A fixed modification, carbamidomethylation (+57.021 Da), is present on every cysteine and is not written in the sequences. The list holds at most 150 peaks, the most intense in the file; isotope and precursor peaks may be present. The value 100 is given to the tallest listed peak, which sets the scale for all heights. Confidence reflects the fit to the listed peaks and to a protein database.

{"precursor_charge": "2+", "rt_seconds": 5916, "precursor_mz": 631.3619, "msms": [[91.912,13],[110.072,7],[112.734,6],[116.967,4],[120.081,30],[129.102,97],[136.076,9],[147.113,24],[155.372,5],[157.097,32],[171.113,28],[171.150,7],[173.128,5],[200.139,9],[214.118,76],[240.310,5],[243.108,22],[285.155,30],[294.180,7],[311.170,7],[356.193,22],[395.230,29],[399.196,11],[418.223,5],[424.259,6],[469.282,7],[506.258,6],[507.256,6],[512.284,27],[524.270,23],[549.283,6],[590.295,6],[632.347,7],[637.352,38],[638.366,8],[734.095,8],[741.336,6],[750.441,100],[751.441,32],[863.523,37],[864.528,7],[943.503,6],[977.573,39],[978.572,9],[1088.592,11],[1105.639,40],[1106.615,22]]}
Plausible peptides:
1. (+43.01)-LGANILLETFK (99%)
Modified residues: carbamylation on the N-terminus
Formula: C58H96N14O17
Monoisotopic mass: 1260.7078 Da
Precursor error: +1.2 ppm
Explained intensity: 79%
Backbone bonds with an ion: 10 of 10
Organism: Homo sapiens
Labelled peaks:
750.441,y6
129.102,a1
214.118,b2
1105.639,y10
977.573,y8
637.352,y5
863.523,y7
751.441,y6 M+1
157.097,b1
120.081,imm. F
285.155,b3
395.230,y3
512.284,b5
147.113,y1
524.270,y4
356.193,GANI internal
243.108,GAN internal
399.196,b4
1088.592,y10-NH3
978.572,y8 M+1
294.180,y2
864.528,y7 M+1
506.258,y4-H2O

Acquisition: Sample from Homo sapiens. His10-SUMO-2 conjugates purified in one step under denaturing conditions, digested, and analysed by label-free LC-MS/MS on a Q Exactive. Sample details: strain: U2OS; treatment: hydroxyurea; time: 24 h; extract: His10-SUMO-2 conjugate purification (denaturing). Digestion enzyme: trypsin. Tandem mass spectra were obtained by HCD.